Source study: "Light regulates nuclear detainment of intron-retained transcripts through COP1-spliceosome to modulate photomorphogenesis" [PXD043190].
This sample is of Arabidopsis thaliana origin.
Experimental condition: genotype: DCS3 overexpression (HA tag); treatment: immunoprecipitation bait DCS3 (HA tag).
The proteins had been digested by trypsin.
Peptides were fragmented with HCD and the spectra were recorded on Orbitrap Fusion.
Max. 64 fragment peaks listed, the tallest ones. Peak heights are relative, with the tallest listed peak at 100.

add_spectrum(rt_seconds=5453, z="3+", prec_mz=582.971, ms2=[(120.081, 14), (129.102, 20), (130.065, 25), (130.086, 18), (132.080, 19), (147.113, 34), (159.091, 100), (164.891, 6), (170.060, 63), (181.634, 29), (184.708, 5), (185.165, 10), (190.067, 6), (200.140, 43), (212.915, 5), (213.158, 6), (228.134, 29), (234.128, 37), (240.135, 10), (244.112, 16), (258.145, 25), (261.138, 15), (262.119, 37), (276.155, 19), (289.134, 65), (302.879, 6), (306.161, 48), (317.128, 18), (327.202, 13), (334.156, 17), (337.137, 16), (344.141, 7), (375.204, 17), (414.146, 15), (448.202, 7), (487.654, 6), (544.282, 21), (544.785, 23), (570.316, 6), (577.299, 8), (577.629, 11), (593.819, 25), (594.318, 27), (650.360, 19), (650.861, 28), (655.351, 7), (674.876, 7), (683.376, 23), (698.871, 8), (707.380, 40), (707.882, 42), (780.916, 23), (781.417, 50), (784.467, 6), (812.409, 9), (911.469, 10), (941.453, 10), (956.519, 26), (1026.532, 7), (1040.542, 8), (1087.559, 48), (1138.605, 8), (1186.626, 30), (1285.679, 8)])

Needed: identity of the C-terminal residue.
K, that is, lysine.

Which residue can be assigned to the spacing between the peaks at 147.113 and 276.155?
Delta = 129.042; match: glutamate (E) (residue mass 129.043).

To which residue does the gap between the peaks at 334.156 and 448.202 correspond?
The separation is 114.046, consistent with asparagine (N) at residue mass 114.043.

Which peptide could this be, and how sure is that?
* WFNLVMGDRPAALEK - firm

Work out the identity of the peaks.
| m/z | ion |
|---|---|
| 147.113 | y1+ |
| 276.155 | y2+ |
| 784.467 | y7+ |
| 956.519 | y9+ |
| 1087.559 | y10+ |
| 544.282 | y10++ |
| 1186.626 | y11+ |
| 593.819 | y11++ |
| 650.360 | y12++ |
| 707.380 | y13++ |
| 780.916 | y14++ |
| 334.156 | b2+ |
| 448.202 | b3+ |
| 129.102 | y1-H2O+ |
| 130.086 | y1-NH3+ |
| 258.145 | y2-H2O+ |
| 698.871 | y13-NH3++ |
| 306.161 | a2+ |
| 577.299 | parent-NH3+++ |
| 240.135 | int. PAA |
| 327.202 | int. NLV |
| 375.204 | int. FNL |
| 120.081 | F immonium |
| 159.091 | W immonium |
| 544.785 | y10++ M+1 |
| 577.629 | parent-NH3+++ M+1 |
| 594.318 | y11++ M+1 |
| 650.861 | y12++ M+1 |
| 707.882 | y13++ M+1 |

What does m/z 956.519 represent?
m/z 956.519 is y9+: the last 9 residues (GDRPAALEK), charge 1+.

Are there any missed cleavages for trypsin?
None were missed.